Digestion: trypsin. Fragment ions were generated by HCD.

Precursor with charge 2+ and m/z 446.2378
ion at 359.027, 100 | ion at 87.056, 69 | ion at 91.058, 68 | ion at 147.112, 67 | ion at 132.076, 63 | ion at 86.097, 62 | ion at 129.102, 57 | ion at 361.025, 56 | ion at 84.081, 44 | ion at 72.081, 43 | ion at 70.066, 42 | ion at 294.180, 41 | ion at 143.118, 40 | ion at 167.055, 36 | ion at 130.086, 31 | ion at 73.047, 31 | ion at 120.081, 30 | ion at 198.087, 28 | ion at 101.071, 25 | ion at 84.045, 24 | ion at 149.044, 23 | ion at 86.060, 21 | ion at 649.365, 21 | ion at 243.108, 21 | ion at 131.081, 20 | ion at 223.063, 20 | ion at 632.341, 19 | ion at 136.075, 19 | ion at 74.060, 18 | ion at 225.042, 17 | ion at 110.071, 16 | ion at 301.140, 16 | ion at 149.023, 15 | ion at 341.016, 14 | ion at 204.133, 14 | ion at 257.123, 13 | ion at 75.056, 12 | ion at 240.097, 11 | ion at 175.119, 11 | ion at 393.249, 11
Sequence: (cam)-GQQQVFK
Match confidence: 60%
Other contenders: something else (confidence 40%)
Measured neutral mass: 890.461 Da
Interpreted peaks:
- 72.081: Imm-V
- 84.045: Imm-Q-NH3
- 84.081: Imm-K-NH3
- 87.056: a_1
- 101.071: Imm-Q
- 120.081: Imm-F
- 129.102: y_1-H2O
- 130.086: y_1-NH3
- 147.112: y_1
- 243.108: b_2
- 294.180: y_2
- 393.249: y_3
- 632.341: y_5-NH3
- 649.365: y_5